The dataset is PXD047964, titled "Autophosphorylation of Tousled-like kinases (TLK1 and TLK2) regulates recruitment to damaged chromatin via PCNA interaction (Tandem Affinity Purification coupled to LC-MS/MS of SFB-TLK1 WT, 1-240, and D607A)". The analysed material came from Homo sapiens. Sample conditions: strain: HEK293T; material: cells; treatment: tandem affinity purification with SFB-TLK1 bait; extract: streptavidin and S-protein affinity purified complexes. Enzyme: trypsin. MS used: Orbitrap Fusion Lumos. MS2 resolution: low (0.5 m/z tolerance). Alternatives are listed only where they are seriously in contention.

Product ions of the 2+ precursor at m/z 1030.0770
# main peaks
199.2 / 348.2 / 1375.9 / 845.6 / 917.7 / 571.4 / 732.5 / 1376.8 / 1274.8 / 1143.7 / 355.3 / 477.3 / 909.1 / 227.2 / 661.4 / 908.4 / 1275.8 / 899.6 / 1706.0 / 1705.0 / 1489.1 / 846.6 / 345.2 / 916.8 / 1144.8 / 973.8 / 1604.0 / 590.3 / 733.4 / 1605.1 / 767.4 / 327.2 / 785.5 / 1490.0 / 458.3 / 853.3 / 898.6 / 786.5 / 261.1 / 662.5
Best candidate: IIQTDLTMLK[Carbamidomethyl]LAALESNK
Conf.: moderate, 75%
Peaks accounted for: 199.2 a2; 348.2 y3; 1375.9 y12; 845.6 y8; 571.4 b5; 732.5 y7; 1376.8 y12 iso1; 1274.8 y11; 1143.7 y10; 355.3 b3; 477.3 y4; 227.2 b2; 661.4 y6; 1275.8 y11 iso1; 1706.0 y15 iso1; 1705.0 y15; 1489.1 y13; 846.6 y8 iso1; 1144.8 y10 iso1; 973.8 y17(2+); 1604.0 y14; 590.3 y5; 733.4 y7 iso1; 1605.1 y14 iso1; 767.4 b7-H2O; 327.2 a3; 785.5 b7; 1490.0 y13 iso1; 853.3 y15(2+); 898.6 b8-H2O; 261.1 y2; 662.5 y6 iso1